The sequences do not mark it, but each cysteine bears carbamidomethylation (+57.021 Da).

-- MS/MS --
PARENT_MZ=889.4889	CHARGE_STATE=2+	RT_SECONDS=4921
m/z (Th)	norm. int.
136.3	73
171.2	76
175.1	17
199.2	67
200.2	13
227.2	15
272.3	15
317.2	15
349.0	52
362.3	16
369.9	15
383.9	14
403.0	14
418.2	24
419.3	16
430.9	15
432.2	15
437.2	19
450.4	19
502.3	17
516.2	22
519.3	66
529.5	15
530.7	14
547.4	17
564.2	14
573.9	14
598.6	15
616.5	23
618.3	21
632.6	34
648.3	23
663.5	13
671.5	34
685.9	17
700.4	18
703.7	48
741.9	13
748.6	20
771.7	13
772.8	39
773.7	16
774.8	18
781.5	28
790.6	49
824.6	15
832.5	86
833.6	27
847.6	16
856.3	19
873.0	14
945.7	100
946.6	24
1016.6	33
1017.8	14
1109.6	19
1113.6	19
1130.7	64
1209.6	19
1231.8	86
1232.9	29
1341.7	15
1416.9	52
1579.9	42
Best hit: VVYGQTNAIEALTSAIK
Confidence: very strong
Not ruled out: none
Formula: C79H132N20O26
Calculated monoisotopic mass: 1776.9622 Da
Bond coverage: 11 of 16
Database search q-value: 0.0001
From protein: ATP-dependent Clp protease ATP-binding subunit ClpA (clpA, A0A1S1P5W2)
Residues the ladder does not order: G4-Q5, S14-K17
Ions assigned: 136.3 immonium Y | 171.2 a2+ | 199.2 b2+ | 362.3 b3+ | 418.2 y4+ | 502.3 y5-NH3+ | 519.3 y5+ | 529.5 b5-H2O+ | 547.4 b5+ | 616.5 y12++ | 632.6 y6+ | 648.3 b6+ | 703.7 y7+ | 790.6 y15++ | 832.5 y8+ | 945.7 y9+ | 1016.6 y10+ | 1113.6 y11-NH3+ | 1130.7 y11+ | 1231.8 y12+ | 1232.9 y12+ isotope | 1416.9 y14+ | 1579.9 y15+

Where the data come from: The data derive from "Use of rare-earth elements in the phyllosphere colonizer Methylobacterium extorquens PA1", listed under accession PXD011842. Taxon: Methylorubrum extorquens PA1. Sample details: strain: PA1; material: bacterial cells. Cleavage enzyme: trypsin. These are HCD spectra acquired on Orbitrap Fusion. Fragment masses are of low resolution, good to about 0.5 m/z.